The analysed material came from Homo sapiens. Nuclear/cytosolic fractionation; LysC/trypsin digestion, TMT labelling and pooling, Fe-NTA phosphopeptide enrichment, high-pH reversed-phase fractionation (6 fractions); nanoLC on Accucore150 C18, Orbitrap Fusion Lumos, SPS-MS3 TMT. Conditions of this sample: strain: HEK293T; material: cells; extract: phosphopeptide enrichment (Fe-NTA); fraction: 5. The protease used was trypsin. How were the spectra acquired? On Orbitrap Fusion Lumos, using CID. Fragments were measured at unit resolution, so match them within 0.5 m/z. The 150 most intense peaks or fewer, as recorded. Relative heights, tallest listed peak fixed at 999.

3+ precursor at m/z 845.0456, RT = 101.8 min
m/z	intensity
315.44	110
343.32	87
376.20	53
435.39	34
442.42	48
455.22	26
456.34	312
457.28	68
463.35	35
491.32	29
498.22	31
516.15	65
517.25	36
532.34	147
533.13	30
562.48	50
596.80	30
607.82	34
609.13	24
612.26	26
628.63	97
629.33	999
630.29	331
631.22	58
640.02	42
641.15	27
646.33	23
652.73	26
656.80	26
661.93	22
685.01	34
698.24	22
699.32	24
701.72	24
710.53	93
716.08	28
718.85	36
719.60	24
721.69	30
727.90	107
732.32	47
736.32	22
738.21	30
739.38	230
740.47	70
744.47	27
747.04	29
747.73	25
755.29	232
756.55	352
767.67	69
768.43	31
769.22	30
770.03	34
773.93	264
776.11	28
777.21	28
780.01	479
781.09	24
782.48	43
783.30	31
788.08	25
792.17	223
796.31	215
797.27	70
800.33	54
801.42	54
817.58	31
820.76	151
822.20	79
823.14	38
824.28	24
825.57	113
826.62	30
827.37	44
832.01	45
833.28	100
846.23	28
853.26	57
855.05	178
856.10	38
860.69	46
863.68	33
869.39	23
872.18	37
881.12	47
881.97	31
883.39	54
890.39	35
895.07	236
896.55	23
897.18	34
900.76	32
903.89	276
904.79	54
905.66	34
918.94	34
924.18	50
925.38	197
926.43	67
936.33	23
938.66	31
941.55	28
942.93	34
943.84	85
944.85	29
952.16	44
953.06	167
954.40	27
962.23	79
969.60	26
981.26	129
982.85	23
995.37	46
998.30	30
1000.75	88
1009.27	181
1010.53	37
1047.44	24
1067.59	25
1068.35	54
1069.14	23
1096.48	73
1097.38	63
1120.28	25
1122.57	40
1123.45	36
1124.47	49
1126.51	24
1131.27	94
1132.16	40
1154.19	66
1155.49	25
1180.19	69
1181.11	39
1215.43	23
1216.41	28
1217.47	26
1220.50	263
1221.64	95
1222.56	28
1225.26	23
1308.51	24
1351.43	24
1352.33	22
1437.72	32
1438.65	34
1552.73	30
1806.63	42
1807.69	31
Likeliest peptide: (tmt)-LLPSVWS(ph)ESEDGAGS(ph)PPPYR
Confidence: fairly confident
Other possibilities: (tmt)-LLPSVWSES(ph)EDGAGS(ph)PPPYR, doubtful
The doubt is over which residue is modified.
PTMs: a TMT 6/10/11-plex tag on the N-terminus, phosphorylation on S7 and phosphorylation on S15
Elemental formula: C104[13C]4H164N25[15N]O40P2
Precursor error: -1.1 ppm
Intensity explained: 47%
Cleavages seen: 11 of 19
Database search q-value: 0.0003
Protein: Methyl-CpG-binding domain protein 1 (MBD1, Q9UIS9)
Location: 385-404
Protein's organism: Homo sapiens
Ions assigned for the first candidate: {"315.44": "y(5)++ or a(1)", "343.32": "b(1)", "456.34": "b(2)", "457.28": "b(2) iso1", "532.34": "y(4)", "629.33": "y(5)", "630.29": "y(5) iso1", "710.53": "b(10)-H2O++", "727.90": "b(11)-H3PO4++", "739.38": "b(5)", "740.47": "b(5) iso1", "755.29": "y(7)-H3PO4", "756.55": "b(12)-H3PO4++", "792.17": "b(13)-H3PO4++", "796.31": "y(6)", "797.27": "y(6) iso1", "820.76": "b(14)-H3PO4++", "853.26": "y(7)", "883.39": "y(9)-H3PO4", "903.89": "b(15)-H3PO4++", "925.38": "b(6)", "926.43": "b(6) iso1", "943.84": "b(15)-H2O++", "953.06": "b(15)++", "981.26": "y(9)", "1096.48": "y(10)", "1097.38": "y(10) iso1", "1131.27": "b(19)-H3PO4++", "1308.51": "b(9)", "1437.72": "b(10)", "1438.65": "b(10) iso1", "1552.73": "b(11)"}